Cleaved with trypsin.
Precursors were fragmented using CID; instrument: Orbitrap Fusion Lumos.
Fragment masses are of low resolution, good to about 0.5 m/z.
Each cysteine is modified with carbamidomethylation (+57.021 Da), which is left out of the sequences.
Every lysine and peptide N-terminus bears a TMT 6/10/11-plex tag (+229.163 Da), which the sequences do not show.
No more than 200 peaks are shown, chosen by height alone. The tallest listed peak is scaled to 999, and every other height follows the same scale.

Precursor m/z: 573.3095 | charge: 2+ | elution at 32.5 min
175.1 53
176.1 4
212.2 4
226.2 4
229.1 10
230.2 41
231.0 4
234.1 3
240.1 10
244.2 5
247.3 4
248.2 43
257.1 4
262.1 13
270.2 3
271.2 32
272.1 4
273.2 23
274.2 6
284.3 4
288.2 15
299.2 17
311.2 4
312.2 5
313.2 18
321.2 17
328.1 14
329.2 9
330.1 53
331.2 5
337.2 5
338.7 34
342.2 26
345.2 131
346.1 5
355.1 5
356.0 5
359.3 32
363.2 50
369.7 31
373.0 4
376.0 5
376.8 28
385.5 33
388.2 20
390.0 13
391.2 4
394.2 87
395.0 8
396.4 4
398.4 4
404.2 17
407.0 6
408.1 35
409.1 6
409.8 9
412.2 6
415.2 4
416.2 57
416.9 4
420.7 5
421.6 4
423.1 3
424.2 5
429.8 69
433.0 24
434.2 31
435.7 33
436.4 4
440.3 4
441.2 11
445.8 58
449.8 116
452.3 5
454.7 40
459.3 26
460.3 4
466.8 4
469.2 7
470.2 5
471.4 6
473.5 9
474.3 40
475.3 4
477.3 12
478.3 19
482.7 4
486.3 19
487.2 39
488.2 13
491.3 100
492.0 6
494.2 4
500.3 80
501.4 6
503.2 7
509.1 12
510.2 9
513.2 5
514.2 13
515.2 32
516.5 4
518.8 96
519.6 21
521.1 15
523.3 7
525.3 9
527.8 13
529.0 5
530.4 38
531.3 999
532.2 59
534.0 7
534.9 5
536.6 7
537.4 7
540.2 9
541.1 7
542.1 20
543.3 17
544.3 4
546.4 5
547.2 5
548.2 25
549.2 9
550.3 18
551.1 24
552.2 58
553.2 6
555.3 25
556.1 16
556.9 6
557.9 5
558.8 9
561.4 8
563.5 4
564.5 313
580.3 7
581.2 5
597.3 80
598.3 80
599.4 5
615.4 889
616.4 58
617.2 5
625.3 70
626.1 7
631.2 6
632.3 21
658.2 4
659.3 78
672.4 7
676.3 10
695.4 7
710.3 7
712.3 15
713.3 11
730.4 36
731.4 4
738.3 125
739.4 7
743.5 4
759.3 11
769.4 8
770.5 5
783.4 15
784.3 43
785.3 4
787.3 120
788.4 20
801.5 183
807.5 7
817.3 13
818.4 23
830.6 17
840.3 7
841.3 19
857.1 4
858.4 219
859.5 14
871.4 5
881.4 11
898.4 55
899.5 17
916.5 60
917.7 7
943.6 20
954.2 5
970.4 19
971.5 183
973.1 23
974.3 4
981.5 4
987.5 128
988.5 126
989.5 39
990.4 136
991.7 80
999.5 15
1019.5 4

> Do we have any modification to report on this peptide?
No, none to report.

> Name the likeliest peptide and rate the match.
DADQQALR
Est. probability: 99%
Runners-up: nothing close

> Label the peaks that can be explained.
531.3  b3
615.4  y5
564.5  p-H2O++
858.4  b6
801.5  y7
971.5  b7
345.2  b1
787.3  b5
598.3  y5-NH3
659.3  b4
532.2  b3 13C
616.4  y5 13C
416.2  b2
175.1  y1
487.2  y4
730.4  y6
271.2  y2-NH3
359.3  y3
342.2  y3-NH3
388.2  a2
788.4  b5 13C
859.5  b6 13C
488.2  y4 13C
599.4  y5-NH3 13C
731.4  y6 13C

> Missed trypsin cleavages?
No missed cleavages.

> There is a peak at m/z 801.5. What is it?
What appears at m/z 801.5 is y7, namely the last 7 residues (ADQQALR), charge 1+.

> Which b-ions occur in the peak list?
b1, b2, b3, b4, b5, b6 and b7.

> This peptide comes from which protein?
Inter-alpha-trypsin inhibitor heavy chain H4 (ITIH4, Q14624), residues 565 to 572.